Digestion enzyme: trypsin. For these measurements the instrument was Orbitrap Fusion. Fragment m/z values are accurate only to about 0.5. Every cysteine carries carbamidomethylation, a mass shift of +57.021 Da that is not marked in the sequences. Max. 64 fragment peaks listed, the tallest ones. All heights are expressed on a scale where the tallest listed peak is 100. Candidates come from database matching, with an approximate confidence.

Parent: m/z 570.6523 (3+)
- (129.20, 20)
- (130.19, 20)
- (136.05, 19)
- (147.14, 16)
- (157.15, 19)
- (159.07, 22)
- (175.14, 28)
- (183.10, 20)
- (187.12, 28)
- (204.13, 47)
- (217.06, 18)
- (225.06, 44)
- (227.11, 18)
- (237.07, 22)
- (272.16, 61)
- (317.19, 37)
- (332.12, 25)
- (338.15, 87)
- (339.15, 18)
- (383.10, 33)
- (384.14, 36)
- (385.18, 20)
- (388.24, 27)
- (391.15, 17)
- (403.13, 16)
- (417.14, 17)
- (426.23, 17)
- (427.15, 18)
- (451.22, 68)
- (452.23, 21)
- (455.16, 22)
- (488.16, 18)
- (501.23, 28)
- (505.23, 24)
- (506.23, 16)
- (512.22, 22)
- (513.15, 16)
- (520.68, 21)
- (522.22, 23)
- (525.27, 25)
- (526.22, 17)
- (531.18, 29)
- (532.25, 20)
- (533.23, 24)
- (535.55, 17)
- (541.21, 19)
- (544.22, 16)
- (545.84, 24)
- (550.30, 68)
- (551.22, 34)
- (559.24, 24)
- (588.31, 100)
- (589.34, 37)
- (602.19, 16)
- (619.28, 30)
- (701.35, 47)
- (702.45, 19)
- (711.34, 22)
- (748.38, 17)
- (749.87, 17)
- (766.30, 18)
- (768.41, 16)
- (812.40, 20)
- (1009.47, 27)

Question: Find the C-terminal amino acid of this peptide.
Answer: It is lysine (K).

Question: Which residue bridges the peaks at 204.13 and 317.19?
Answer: The gap is 113.06, which matches leucine or isoleucine (L/I), residue mass 113.08.

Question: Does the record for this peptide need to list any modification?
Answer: The answer is no.

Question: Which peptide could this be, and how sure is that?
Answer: SHILVSEDQLSLAIGK (confidence 0.99)

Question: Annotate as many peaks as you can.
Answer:
147.14,y1+
159.07,y3++
187.12,y2-NH3+
204.13,y2+
225.06,b2+
317.19,y3+
338.15,b3+
384.14,b7++
388.24,y4+
451.22,b4+
452.23,b4+ isotope
501.23,y5+
505.23,b9++
550.30,b5+
588.31,y6+
589.34,y6+ isotope
619.28,b6-H2O+
701.35,y7+
702.45,y7+ isotope
748.38,b7-H2O+
766.30,b7+
812.40,y15++ or y8-NH3+
1009.47,b9+

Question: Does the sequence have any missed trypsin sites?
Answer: No.

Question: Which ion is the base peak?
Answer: Ion: y6+. m/z: 588.31. Corresponds to the last 6 residues (SLAIGK), charge 1+.